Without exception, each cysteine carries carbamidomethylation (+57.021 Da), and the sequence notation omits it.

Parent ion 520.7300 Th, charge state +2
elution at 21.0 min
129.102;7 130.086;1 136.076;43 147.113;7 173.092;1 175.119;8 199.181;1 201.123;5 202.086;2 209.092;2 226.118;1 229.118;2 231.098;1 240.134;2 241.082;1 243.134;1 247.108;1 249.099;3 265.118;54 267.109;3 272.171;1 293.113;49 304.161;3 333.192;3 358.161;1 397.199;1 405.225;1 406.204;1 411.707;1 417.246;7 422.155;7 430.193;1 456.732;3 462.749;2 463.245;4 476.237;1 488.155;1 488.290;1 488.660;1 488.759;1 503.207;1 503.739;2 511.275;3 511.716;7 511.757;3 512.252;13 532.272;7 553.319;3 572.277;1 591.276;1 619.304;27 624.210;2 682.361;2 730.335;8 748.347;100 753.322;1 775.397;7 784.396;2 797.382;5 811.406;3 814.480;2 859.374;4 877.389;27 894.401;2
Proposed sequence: YEESDLER
Assignment confidence: 0.99
Mods: none
Molecular formula: C43H65N11O19
Calculated monoisotopic mass: 1039.4458 Da
Precursor mass error: -0.4 ppm
Intensity explained: 74%
Bond coverage: 7 of 7
Observed mass: 1039.445 Da
Residues the ladder does not order: none
Peak identities:
  136.076 immonium Y
  175.119 y1
  243.134 int(LE)
  265.118 a2
  293.113 b2
  304.161 y2
  417.246 y3
  422.155 b3
  430.193 y7-H2O^2+
  532.272 y4
  619.304 y5
  624.210 b5
  730.335 y6-H2O
  748.347 y6
  859.374 y7-H2O
  877.389 y7
Likely interfering peptide: DIEEHLQR [z=2] - b2 229.118, b3 358.161, y4 553.319, y5 682.361, y6 811.406

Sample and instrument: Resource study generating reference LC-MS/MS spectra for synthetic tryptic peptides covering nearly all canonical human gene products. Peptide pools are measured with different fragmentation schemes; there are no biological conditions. The fragments were produced by HCD. Source: synthetic peptides.